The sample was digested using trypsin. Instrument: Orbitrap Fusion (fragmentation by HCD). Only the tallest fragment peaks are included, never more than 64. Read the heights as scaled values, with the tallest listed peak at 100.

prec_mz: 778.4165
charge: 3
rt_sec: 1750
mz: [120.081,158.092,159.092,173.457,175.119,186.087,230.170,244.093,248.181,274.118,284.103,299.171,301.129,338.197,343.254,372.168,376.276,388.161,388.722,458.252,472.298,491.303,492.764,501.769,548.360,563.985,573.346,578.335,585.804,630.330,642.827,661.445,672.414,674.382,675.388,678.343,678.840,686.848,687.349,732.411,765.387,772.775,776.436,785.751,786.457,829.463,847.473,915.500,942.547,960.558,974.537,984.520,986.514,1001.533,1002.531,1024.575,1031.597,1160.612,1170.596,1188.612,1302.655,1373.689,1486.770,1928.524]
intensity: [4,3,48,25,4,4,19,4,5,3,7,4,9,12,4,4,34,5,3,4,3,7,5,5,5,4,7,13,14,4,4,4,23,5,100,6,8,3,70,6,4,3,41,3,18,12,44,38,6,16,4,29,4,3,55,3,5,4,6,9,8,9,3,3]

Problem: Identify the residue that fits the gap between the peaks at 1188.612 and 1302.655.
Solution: The observed gap, 114.043, agrees with the residue mass of asparagine (N), 114.043.

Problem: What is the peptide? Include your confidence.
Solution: {"(+229.16)-IETVNESWNALATPSDK(+229.16)": 0.99}

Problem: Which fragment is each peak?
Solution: [(376.276, "y1"), (491.303, "y2"), (578.335, "y3"), (675.388, "y4"), (338.197, "y4^2"), (776.436, "y5"), (388.722, "y5^2"), (847.473, "y6"), (960.558, "y7"), (1031.597, "y8"), (343.254, "b1"), (472.298, "b2"), (573.346, "b3"), (672.414, "b4"), (786.457, "b5"), (915.500, "b6"), (1002.531, "b7"), (1188.612, "b8"), (1302.655, "b9"), (1373.689, "b10"), (1486.770, "b11"), (829.463, "y6-H2O"), (942.547, "y7-H2O"), (984.520, "b7-H2O"), (1170.596, "b8-H2O"), (974.537, "a7"), (1160.612, "a8"), (158.092, "int(NA-CO)"), (186.087, "int(NA)"), (244.093, "int(NE)"), (274.118, "int(SW)"), (299.171, "int(NAL)"), (301.129, "int(WN)"), (372.168, "int(WNA)"), (388.161, "int(SWN)"), (159.092, "imm W"), (230.170, "tag ion")]

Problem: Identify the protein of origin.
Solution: Cytoplasmic aconitate hydratase (ACO1, P21399), residues 616 to 632.

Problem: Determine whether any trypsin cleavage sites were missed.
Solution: None.

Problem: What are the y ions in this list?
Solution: y1, y2, y3, y4, y5, y6, y7 and y8.